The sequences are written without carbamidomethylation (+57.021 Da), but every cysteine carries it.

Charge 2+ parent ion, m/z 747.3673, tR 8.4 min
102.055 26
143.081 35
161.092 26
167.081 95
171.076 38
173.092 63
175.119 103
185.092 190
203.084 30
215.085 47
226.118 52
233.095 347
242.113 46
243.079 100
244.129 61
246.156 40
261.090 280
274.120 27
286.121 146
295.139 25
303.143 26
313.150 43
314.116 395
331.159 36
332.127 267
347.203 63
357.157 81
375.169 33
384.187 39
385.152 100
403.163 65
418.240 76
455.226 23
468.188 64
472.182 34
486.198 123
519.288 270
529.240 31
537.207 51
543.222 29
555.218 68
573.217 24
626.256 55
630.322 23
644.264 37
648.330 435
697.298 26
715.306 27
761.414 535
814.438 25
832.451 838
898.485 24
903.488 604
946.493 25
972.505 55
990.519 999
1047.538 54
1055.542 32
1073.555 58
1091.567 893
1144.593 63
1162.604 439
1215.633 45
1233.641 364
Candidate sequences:
- EMAATSAAIETATAR | 0.99
Modifications: none | Mass error: +0.6 ppm | Share of listed intensity explained: 86% | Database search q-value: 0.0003
Ions assigned: 102.06 (a1+) | 143.08 (internal AA) | 173.09 (internal AT) | 175.12 (y1+) | 203.08 (internal MA) | 226.12 (internal AAT-H2O) | 233.10 (a2+) | 243.08 (b2-H2O+) | 244.13 (internal AAT) | 246.16 (y2+) | 261.09 (b2+) | 274.12 (internal MAA) | 314.12 (b3-H2O+) | 331.16 (internal AATS) | 332.13 (b3+) | 347.20 (y3+) | 375.17 (a4+) | 385.15 (b4-H2O+) | 403.16 (b4+) | 418.24 (y4+) | 486.20 (b5-H2O+) | 519.29 (y5+) | 630.32 (y6-H2O+) | 644.26 (b7-H2O+) | 648.33 (y6+) | 715.31 (b8-H2O+) | 761.41 (y7+) | 814.44 (y8-H2O+) | 832.45 (y8+) | 903.49 (y9+) | 972.51 (y10-H2O+) | 990.52 (y10+) | 1073.56 (y11-H2O+) | 1091.57 (y11+) | 1144.59 (y12-H2O+) | 1162.60 (y12+) | 1215.63 (y13-H2O+) | 1233.64 (y13+)

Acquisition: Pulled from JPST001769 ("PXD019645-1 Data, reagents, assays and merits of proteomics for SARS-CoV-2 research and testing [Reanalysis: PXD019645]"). The digest was prepared with trypsin. Measurements were performed with Orbitrap Fusion Lumos as the instrument.